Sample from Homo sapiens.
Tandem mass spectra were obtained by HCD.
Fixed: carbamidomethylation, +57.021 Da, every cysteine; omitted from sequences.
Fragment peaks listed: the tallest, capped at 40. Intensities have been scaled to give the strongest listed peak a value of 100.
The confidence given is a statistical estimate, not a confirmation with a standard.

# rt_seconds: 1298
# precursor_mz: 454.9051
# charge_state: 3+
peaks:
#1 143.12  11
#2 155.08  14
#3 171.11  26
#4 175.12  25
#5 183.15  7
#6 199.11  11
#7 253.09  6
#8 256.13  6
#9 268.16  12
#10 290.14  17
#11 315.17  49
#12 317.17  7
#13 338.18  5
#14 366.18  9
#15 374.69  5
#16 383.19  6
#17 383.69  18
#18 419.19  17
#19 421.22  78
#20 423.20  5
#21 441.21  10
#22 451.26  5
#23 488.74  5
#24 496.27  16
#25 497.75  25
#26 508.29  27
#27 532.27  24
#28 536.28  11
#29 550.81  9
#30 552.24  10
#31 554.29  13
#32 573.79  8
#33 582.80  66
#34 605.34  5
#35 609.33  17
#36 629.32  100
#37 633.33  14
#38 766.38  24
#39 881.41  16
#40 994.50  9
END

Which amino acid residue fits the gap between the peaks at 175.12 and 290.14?
That is a gap of 115.02, so it matches aspartate (D) (residue mass 115.03).

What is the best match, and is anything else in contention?
TPGILDHPLEDR, 0.99

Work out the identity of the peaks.
175.12 y1
290.14 y2
419.19 y3
532.27 y4
629.32 y5
315.17 y5++
766.38 y6
383.69 y6++
881.41 y7
441.21 y7++
994.50 y8
497.75 y8++
554.29 y9++
582.80 y10++
421.22 y11+++
199.11 b2
256.13 b3
374.69 y6-H2O++
488.74 y8-H2O++
573.79 y10-H2O++
171.11 a2
155.08 internal PG
253.09 internal DH
268.16 internal PGI
366.18 internal LDH
496.27 internal PGILD
633.33 internal PGILDH